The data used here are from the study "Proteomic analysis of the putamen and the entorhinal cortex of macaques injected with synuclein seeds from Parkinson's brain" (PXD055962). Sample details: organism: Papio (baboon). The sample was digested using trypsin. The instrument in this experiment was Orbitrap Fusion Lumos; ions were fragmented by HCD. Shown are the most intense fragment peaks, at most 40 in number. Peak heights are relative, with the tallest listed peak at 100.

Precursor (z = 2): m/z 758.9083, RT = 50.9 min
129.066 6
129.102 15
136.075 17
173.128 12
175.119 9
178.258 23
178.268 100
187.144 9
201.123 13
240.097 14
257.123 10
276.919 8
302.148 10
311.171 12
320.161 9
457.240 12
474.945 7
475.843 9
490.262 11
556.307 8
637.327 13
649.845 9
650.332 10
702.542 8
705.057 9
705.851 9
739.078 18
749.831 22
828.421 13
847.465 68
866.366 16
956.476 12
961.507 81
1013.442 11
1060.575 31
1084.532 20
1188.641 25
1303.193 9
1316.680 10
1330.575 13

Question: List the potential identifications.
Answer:
  VTQQVNPIFSEVR: secure, 99%

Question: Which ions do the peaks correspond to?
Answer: 175.119: y1; 490.262: y4; 637.327: y5; 847.465: y7; 961.507: y8; 1060.575: y9; 1188.641: y10; 201.123: b2; 457.240: b4; 556.307: b5; 649.845: y11-H2O++; 650.332: y11-NH3++; 311.171: b3-H2O; 173.128: a2; 257.123: internal-QQ
Apparently also in the isolation window: AFTIQGAPSDSGPLR [z=2] - 320.161: b3; 828.421: y8; 956.476: y10; 1084.532: y11